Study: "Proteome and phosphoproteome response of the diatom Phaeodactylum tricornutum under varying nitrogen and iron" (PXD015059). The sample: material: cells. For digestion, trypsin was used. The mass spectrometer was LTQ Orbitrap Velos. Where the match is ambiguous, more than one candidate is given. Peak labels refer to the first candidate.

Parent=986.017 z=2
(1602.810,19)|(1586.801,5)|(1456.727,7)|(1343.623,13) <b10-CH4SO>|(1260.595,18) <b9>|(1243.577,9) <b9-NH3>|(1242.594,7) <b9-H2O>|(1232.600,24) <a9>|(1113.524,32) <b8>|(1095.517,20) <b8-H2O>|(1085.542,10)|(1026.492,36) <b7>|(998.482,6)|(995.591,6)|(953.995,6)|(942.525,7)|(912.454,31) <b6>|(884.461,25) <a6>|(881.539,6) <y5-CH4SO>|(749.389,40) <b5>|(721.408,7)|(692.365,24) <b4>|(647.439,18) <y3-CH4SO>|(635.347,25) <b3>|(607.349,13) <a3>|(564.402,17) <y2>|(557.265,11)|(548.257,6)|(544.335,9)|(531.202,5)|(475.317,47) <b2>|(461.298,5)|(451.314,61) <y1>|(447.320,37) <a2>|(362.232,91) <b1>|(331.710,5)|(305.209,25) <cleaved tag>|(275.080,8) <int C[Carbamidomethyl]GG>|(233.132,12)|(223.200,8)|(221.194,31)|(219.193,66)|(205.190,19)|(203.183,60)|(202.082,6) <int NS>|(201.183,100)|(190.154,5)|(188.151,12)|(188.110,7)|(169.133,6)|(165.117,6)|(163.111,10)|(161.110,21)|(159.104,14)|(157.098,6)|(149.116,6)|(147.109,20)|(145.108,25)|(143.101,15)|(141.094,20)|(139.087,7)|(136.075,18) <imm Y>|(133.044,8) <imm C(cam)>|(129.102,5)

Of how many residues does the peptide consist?
Number of residues: 12.

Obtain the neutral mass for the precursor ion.
The m/z less the proton mass (1.00728), all multiplied by 2, is 1970.019 Da.

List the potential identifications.
[iTRAQ8plex]-GLC[Carbamidomethyl]GGYNSFM[Oxidation]IK[iTRAQ8plex], probability 0.99

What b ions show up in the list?
b1, b2, b3, b4, b5, b6, b7, b8 and b9.

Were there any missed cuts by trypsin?
The peptide contains none.